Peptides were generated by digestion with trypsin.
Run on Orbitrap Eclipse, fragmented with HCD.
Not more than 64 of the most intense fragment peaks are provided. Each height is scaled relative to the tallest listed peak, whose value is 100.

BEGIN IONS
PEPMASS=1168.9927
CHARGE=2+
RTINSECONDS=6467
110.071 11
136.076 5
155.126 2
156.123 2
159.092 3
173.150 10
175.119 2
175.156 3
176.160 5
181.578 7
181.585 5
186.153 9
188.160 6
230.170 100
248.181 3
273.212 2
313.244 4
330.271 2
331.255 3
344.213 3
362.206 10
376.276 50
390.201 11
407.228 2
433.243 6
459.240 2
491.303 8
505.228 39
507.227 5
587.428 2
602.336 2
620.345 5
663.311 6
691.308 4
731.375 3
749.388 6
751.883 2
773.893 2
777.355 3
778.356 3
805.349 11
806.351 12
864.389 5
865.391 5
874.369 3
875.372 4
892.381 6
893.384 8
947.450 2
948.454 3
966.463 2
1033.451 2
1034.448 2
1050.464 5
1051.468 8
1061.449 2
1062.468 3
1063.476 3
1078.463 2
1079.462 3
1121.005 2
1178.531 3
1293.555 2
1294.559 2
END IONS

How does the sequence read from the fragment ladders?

Precursor: m/z 1168.9927; charge: 2+; neutral mass: 2335.971 Da.

Reading from the C-terminal end, the y series starts at water plus a proton (19.018):
y1 376.276: +357.258 = K(+229.16)
y2 491.303: +115.027 = D
y3 620.345: +129.042 = E
y4 749.388: +129.043 = E
Going from the last y ion to the whole peptide (MH+): 1587.59 = unidentified residues

b ladder as read from the N-terminus, with a proton (1.007) as the base:
b1 390.201: +389.194 = C(+57.02) with the terminal +229.16
b2 505.228: +115.027 = D
b3 691.308: +186.080 = W
b4 805.349: +114.041 = N
b5 892.381: +87.032 = S
b6 1078.463: +186.082 = W

From b 1078.463, y 749.388 and the neutral mass: 510.13 = unidentified residues

Together the steps give (tmt)-C(cam)DWNSW[510.13 Da]EEDK(tmt), with each open stretch written as its mass.

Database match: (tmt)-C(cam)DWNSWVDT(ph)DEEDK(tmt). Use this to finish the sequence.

The gap of 510.13 is VDT(ph)D, calculated 510.136.
The peptide's calculated mass is 2335.971 Da.

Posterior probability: 0.99
Ions assigned: 159.092 Imm-W, 230.170 tag ion, 362.206 a1, 376.276 y1, 390.201 b1, 491.303 y2, 505.228 b2, 602.336 y3-H2O, 620.345 y3, 663.311 a3, 691.308 b3, 731.375 y4-H2O, 749.388 y4, 777.355 a4, 805.349 b4, 864.389 a5, 865.391 a5 M+1, 874.369 b5-H2O, 892.381 b5, 947.450 y6-H3PO4, 1050.464 a6, 1078.463 b6